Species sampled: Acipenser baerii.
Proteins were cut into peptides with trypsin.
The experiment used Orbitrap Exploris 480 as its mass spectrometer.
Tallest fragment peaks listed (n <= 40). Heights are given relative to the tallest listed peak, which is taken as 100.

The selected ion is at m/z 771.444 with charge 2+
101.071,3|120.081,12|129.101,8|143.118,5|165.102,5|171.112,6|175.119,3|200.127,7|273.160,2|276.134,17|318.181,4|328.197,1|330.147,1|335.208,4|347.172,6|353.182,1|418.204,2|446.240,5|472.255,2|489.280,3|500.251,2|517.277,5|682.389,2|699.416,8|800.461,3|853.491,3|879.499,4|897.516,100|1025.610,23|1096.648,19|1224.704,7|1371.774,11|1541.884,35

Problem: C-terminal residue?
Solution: R, arginine.

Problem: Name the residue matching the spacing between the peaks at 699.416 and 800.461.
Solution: The interval measures 101.045 and matches threonine (T), residue mass 101.048.

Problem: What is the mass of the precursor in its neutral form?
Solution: 1540.873 Da; that is (m/z − 1.00728) times 2.

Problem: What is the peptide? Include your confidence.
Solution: AVFQAKPTPLSVQR
P(correct): 99%

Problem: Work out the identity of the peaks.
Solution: y1 +R (175.12), y4 +SVQ (489.28), y6 +PL (699.42), y7 +T (800.46), y8 +P (897.52), y9 +K (1025.61), y10 +A (1096.65), y11 +Q (1224.70), y12 +F (1371.77), b2 +AV (171.11), b3 +F (318.18), b4 +Q (446.24), b5 +A (517.28), y4-NH3 (472.26), y6-NH3 (682.39), y8-H2O (879.50), b5-NH3 (500.25), a2 (143.12), precursor (1541.88), int(FQ) (276.13), int(QAK) (328.20), int(FQA) (347.17), immonium Q (101.07), immonium F (120.08)